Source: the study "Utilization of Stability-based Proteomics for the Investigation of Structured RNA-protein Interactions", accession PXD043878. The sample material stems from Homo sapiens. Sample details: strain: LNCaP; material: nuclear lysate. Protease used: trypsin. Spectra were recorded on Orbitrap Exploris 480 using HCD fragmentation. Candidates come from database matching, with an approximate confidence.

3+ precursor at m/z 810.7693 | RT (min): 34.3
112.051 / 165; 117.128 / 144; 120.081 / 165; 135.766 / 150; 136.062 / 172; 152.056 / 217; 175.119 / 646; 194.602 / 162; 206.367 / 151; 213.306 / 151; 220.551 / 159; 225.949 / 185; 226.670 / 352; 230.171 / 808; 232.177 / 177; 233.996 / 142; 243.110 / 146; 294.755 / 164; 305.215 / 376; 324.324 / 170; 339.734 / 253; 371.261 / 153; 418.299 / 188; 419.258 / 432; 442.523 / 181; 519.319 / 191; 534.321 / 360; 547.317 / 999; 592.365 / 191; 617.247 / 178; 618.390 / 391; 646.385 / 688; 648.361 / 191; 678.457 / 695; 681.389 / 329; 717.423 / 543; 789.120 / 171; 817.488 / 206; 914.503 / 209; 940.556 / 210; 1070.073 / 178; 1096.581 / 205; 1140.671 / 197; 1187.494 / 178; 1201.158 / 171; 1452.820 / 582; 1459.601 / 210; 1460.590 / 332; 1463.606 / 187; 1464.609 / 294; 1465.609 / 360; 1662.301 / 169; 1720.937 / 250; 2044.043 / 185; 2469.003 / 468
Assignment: (+304.21)-NQVAM(+15.99)NPTNTVFDAK(+304.21)R
Confidence: 99%
Elemental formula: C92[13C]14H174N26[15N]4O32S
Monoisotopic mass: 2429.2982 Da
Mass error: -5.0 ppm
Explained intensity: 44%
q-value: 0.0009
Species: Homo sapiens
Measured neutral mass: 2429.286 Da
Fragment assignments:
y1 175.119
y3 678.457
y3^2+ 339.734
y5 940.556
y7 1140.671
y10 1452.820
b1 419.258
b2 547.317
b3 646.385
b4 717.423
y13-CH4SO 1720.937
b6-CH4SO 914.503
a2 519.319
a3 618.390
Imm-F 120.081
cleaved tag 305.215